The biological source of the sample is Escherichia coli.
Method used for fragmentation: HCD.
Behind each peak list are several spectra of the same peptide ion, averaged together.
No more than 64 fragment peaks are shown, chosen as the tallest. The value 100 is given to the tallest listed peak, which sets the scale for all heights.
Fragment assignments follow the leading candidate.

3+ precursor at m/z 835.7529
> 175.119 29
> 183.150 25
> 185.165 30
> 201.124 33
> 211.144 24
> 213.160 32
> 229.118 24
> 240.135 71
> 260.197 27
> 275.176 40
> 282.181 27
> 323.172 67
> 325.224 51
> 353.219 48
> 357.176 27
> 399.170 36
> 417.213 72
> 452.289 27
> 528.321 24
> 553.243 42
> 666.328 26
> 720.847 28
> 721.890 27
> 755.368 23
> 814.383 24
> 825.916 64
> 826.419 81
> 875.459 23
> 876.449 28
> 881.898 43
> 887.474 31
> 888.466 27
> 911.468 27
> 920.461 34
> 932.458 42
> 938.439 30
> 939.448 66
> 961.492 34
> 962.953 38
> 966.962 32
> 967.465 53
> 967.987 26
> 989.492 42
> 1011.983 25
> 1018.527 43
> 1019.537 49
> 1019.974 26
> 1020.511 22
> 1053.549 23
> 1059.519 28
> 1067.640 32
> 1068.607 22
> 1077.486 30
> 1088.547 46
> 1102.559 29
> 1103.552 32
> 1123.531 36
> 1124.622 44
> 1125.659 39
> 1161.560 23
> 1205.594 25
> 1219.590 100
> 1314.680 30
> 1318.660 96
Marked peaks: [(240.135, "a(3)"), (399.170, "b(4)"), (417.213, "int MATL"), (528.321, "y(5)"), (553.243, "b(6)-H2O"), (666.328, "b(7)-H2O"), (755.368, "b(8)"), (814.383, "b(16)-H2O^2"), (826.419, "y(15)^2"), (911.468, "y(17)^2"), (932.458, "b(18)^2"), (967.987, "y(18)^2"), (989.492, "y(9)"), (1018.527, "y(19)^2")]
Suggested sequence: Q[-17.0265]VGMATLAVPIHN[+0.9840]AEEAFNPNAVK (confidence 0.85)
Formula: C111H173N29O35S; Calculated mass: 2504.2370 Da; Source protein: 3-deoxy-manno-octulosonate cytidylyltransferase (kdsB, P04951); Protein positions: 120-143; Order not fixed by the main ion series: Q1-M4, P10-E15, E16-F18, P20-K24